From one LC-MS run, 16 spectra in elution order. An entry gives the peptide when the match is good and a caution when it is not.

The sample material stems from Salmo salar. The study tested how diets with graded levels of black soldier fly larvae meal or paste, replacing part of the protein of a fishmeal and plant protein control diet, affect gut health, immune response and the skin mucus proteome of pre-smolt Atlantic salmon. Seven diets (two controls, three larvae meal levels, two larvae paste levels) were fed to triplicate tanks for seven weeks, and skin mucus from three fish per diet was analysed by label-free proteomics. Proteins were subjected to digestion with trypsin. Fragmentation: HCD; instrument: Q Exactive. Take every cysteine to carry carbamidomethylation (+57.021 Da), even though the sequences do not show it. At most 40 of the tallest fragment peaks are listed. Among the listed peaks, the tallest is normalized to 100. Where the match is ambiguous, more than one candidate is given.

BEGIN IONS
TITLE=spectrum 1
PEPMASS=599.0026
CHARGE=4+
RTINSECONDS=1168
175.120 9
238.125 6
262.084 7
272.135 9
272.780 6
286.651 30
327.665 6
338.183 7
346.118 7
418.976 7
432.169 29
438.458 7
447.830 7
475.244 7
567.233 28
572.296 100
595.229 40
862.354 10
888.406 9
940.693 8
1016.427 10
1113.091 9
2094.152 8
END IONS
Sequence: RDCYPTSYATCQGSGDPHYR selected as M+2 - 0.90
Interpreted peaks: {"175.120": "y1", "238.125": "y3++", "262.084": "internal TC", "272.135": "b2", "286.651": "y4++", "338.183": "y2", "346.118": "internal CQG", "432.169": "b3", "475.244": "y3", "567.233": "y15+++", "572.296": "y4", "595.229": "b4", "862.354": "b7-H2O", "888.406": "y8"}

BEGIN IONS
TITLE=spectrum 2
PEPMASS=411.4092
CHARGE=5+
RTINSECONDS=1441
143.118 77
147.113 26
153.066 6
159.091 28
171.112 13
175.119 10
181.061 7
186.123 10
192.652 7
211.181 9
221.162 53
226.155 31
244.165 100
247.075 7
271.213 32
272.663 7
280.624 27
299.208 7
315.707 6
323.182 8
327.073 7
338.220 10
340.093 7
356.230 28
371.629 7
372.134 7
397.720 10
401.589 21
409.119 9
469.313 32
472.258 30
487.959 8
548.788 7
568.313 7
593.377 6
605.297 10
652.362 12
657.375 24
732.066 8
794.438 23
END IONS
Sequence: GLKGIENMDNWHGKPMPK selected as M+1 - 0.99
Interpreted peaks: {"143.118": "a2", "147.113": "y1", "159.091": "immonium W", "171.112": "b2", "186.123": "internal KG", "226.155": "b5-H2O++", "244.165": "y2", "247.075": "internal MD", "271.213": "a3", "299.208": "b3", "323.182": "internal HGK", "338.220": "b4-H2O", "356.230": "b4", "397.720": "y7++", "469.313": "b5", "472.258": "y4", "605.297": "y10++", "657.375": "y6", "794.438": "y7"}

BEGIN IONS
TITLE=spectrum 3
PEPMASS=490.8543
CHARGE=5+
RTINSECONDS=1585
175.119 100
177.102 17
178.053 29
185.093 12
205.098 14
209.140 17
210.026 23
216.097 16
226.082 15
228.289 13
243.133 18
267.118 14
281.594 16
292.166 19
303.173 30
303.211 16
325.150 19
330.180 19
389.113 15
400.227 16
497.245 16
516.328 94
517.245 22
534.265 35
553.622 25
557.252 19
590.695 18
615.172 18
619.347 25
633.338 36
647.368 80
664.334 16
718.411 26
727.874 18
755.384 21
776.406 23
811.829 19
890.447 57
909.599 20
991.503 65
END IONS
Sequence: YKQGGVASGFQHVVTNEMNVKR selected as M+1 - 0.99
Interpreted peaks: {"175.119": "y1", "177.102": "internal GF-CO", "205.098": "internal GF", "216.097": "internal TN", "292.166": "b2", "303.211": "y2", "516.328": "y4", "517.245": "b5-NH3", "534.265": "b5", "553.622": "y14+++", "633.338": "b6", "647.368": "y5", "727.874": "y12++", "776.406": "y6", "890.447": "y7", "991.503": "y8"}

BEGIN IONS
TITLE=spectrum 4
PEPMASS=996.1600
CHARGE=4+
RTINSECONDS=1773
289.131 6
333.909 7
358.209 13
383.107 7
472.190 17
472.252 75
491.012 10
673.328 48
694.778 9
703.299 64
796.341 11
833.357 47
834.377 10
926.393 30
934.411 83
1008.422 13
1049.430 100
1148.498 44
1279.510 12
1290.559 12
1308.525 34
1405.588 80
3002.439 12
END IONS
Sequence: TKQFCYKTCPYNMEYQECGSPCVDTCSNPEAR selected as M+1 - 0.85
Interpreted peaks: {"358.209": "b3", "472.190": "internal PCVD", "472.252": "y4", "673.328": "y6", "694.778": "y12-NH3++", "703.299": "y12++", "833.357": "y7", "926.393": "b14++", "934.411": "y8", "1049.430": "y9", "1148.498": "y10", "1279.510": "b20-H2O++", "1308.525": "y11", "1405.588": "y12"}

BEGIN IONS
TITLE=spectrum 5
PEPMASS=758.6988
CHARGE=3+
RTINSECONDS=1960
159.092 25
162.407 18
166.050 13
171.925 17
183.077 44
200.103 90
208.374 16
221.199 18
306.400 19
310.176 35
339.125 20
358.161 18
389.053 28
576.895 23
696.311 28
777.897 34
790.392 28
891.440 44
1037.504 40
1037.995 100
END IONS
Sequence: AQYEDIANKSRAEAETWYK selected as M+1 - 0.60
Interpreted peaks: {"159.092": "immonium W", "183.077": "b2-NH3", "200.103": "b2", "310.176": "y2", "358.161": "internal EDI", "891.440": "y15++", "1037.504": "y17++"}

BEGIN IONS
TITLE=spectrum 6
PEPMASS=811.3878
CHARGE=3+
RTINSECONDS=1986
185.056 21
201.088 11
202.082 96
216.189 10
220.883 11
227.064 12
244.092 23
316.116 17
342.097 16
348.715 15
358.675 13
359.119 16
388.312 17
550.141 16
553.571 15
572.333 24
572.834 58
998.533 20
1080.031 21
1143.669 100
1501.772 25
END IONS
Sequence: SNADQDEAVDQDPNFGRVVLNK selected as M+1 - 0.60
Interpreted peaks: {"185.056": "b2-NH3", "201.088": "internal EA", "202.082": "b2", "244.092": "internal DQ", "316.116": "internal DEA", "359.119": "internal DQD", "572.333": "y10++", "572.834": "y10++ isotope", "1080.031": "y19++", "1143.669": "y10", "1501.772": "y13"}

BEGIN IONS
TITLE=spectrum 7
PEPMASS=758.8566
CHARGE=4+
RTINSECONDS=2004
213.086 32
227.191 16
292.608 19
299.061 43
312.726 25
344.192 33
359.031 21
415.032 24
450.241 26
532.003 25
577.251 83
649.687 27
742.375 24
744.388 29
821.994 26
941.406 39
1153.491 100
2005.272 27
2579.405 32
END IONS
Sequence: TGGKPVKTAFVDNDGIYDPDCETTGAFR selected as M+1 - 0.55
Interpreted peaks: {"213.086": "internal DP", "344.192": "b4", "450.241": "y4", "577.251": "y10++", "744.388": "b15++", "941.406": "y8", "1153.491": "y10"}

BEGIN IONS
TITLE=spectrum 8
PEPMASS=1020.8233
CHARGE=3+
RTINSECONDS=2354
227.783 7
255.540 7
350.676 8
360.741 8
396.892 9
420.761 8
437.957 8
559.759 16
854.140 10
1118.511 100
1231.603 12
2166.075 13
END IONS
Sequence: SSPASVDYSKFGTAASSAIIPEGSNSSSTPR selected as M+2 - 0.60
Interpreted peaks: {"559.759": "y11++", "1118.511": "y11", "1231.603": "y12"}

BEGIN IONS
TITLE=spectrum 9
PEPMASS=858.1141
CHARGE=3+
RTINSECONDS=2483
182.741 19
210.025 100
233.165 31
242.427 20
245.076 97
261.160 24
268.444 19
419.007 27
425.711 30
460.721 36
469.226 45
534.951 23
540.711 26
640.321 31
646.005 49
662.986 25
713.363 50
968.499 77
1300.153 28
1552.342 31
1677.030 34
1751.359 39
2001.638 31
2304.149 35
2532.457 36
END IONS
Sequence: RAELENHSLFVTKPGGGAAIFLED selected as M+1 - 0.60
Interpreted peaks: {"245.076": "y2-H2O", "425.711": "b7++", "460.721": "b8-NH3++", "469.226": "b8++", "640.321": "b11-NH3++", "713.363": "b6", "968.499": "b19++"}

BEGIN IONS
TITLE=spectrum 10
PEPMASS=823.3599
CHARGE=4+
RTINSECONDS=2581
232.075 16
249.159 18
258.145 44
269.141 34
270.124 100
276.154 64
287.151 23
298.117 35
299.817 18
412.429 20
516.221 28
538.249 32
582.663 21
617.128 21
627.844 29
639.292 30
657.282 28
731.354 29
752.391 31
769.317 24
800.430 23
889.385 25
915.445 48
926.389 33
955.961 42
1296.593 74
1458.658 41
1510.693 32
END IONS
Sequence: QWQCTTHLCDGVCAIYGEGHYITFDEK selected as M+2 - 0.60
Interpreted peaks: {"258.145": "y2-H2O", "276.154": "y2", "287.151": "a2", "298.117": "b2-NH3", "538.249": "y4", "639.292": "y5", "752.391": "y6", "915.445": "y7", "1458.658": "y12"}

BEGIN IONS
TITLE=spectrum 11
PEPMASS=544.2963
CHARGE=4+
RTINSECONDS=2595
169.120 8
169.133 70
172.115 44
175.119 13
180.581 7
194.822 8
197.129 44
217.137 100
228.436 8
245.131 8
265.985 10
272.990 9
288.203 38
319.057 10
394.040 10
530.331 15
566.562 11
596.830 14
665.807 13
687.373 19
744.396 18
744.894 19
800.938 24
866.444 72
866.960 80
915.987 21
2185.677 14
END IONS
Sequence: MLPVMLDKLRTDNDLELR selected as M+2 - 0.90
Interpreted peaks: {"169.133": "internal PV-CO", "175.119": "y1", "197.129": "internal PV", "217.137": "a2", "245.131": "b2", "288.203": "y2", "530.331": "y4", "744.396": "y12++", "744.894": "y12++ isotope", "800.938": "y13++", "866.444": "y14++", "915.987": "y15++"}

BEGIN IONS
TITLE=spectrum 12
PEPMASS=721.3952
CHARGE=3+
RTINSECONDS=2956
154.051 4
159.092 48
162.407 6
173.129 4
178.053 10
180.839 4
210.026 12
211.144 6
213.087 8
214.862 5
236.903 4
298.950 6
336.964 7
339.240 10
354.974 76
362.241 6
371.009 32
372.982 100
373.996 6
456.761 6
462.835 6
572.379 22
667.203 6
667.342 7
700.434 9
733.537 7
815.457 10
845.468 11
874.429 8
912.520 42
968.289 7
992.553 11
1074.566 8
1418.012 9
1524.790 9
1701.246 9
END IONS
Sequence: KEDLVFIFWAPDGAPLKSK selected as M+1 - 0.90
Interpreted peaks: {"159.092": "immonium W", "339.240": "internal PLK", "362.241": "y3", "456.761": "y9++", "572.379": "y5", "700.434": "y7", "815.457": "y8", "845.468": "b7", "912.520": "y9", "992.553": "b8"}

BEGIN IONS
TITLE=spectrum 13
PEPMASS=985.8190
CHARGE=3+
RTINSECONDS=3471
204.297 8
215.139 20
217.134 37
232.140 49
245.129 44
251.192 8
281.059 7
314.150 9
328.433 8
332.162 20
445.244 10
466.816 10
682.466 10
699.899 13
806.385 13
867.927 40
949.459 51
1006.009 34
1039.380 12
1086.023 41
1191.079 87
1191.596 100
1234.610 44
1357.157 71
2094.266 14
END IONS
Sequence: LEPFSPLCIYGICGETVETALTRDGR selected as M+1 - 0.90
Interpreted peaks: {"215.139": "a2", "217.134": "internal PF-CO", "232.140": "y2", "245.129": "internal PF", "314.150": "internal PFS-H2O", "332.162": "internal PFS", "445.244": "y8++", "867.927": "y16++", "949.459": "y17++", "1006.009": "y18++", "1086.023": "y19++", "1191.079": "y21++", "1234.610": "y22++"}

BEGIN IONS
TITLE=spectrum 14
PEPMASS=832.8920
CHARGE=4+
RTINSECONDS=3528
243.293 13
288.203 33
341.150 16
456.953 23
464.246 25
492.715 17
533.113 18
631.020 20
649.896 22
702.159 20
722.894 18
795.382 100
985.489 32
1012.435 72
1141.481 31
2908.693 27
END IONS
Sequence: VRGEVYKVDDTMLSFLDAFEGCPTMYQR selected as M+1 - 0.60
Interpreted peaks: {"341.150": "y5-NH3++", "795.382": "y6", "1012.435": "y8", "1141.481": "y9"}

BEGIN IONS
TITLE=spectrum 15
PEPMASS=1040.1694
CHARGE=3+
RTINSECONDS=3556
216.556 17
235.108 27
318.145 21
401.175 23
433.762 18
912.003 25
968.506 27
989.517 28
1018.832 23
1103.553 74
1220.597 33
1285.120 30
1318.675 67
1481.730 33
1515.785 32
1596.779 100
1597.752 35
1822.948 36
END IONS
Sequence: FSTTLETDDGDILLDYSKNLVNEEVMR selected as M+1 - 0.90
Interpreted peaks: {"235.108": "b2", "318.145": "b3-H2O", "968.506": "y16++", "989.517": "y8", "1103.553": "y9", "1318.675": "y11", "1481.730": "y12", "1596.779": "y13", "1822.948": "y15"}

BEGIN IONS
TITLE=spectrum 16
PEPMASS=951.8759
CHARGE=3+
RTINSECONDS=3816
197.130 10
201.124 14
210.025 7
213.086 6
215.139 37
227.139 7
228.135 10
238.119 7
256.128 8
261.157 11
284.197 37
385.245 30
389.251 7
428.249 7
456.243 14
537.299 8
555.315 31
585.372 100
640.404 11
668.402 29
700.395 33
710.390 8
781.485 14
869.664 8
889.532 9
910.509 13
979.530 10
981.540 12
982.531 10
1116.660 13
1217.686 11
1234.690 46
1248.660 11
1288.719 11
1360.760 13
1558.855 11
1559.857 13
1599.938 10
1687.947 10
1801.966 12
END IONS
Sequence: GLLTPGTSLVLLEAQAATGFVIDPVKNK selected as M+1 - 0.90
Interpreted peaks: {"197.130": "internal PV", "201.124": "internal SL", "213.086": "internal DP", "215.139": "internal LT", "238.119": "internal TPG-H2O", "256.128": "internal TPG", "261.157": "y2", "284.197": "b3", "385.245": "b4", "389.251": "y3", "456.243": "internal PGTSL", "555.315": "internal PGTSLV", "585.372": "y5", "700.395": "y6", "1116.660": "y10", "1217.686": "y11", "1234.690": "y24++", "1288.719": "y12", "1558.855": "y15", "1559.857": "y15 isotope"}